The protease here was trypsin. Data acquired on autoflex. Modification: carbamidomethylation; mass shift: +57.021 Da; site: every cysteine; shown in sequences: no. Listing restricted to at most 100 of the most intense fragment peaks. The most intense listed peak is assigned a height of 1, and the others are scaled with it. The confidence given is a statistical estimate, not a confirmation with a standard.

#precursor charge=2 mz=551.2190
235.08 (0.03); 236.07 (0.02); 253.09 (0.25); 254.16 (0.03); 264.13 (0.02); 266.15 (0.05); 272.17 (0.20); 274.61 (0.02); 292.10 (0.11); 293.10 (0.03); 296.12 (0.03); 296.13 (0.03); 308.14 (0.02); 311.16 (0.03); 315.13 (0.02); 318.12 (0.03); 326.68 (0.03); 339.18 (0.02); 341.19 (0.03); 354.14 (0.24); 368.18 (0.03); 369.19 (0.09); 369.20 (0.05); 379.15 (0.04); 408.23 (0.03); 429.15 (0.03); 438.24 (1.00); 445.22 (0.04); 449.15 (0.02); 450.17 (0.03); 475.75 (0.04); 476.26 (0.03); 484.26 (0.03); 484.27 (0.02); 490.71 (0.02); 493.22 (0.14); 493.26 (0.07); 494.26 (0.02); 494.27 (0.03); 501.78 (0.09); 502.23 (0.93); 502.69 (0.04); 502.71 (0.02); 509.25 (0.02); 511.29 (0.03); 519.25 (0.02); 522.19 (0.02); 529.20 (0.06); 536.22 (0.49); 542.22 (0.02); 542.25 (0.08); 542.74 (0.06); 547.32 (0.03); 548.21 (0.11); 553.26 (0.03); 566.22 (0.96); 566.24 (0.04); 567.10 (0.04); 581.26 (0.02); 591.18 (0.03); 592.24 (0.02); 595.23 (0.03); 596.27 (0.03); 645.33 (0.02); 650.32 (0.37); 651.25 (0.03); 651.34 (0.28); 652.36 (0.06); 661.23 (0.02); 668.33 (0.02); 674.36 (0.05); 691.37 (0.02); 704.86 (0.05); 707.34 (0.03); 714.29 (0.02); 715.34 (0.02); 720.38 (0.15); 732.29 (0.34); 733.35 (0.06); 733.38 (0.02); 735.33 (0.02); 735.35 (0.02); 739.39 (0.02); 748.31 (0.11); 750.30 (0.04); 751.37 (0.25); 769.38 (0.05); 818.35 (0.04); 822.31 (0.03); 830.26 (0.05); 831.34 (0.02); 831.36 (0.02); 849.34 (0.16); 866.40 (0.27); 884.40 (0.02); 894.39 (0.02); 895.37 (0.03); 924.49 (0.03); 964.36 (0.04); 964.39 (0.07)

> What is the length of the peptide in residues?
9 residues long.

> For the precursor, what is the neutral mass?
Evaluating 2 × (m/z − 1.00728) gives 1100.423 Da.

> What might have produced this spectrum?
HDTPDPS(+79.97)PR
How sure: near certain

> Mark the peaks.
235.08 b2-H2O, 253.09 b2, 272.17 y2, 274.61 b5-H2O++, 341.19 y3-H3PO4, 354.14 b3, 438.24 y4-H3PO4, 502.23 precursor-H3PO4++, 536.22 y4, 542.22 precursor-H2O++, 548.21 b5-H2O, 553.26 y5-H3PO4, 566.22 b5, 650.32 y6-H3PO4, 651.25 y5, 732.29 b7-H3PO4, 748.31 y6, 751.37 y7-H3PO4, 830.26 b7, 831.34 y7-H2O, 849.34 y7, 866.40 y8-H3PO4, 964.39 y8

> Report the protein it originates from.
BUD13 homolog (BUD13, Q9BRD0), residues 145 to 153.

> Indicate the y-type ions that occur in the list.
y2, y4, y5, y6, y7 and y8.

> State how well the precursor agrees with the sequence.
The calculated m/z is 551.2217, so the error is -4.9 ppm.

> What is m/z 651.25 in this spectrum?
The signal at m/z 651.25 is annotated y5: the last 5 residues (DPSPR), charge 1+.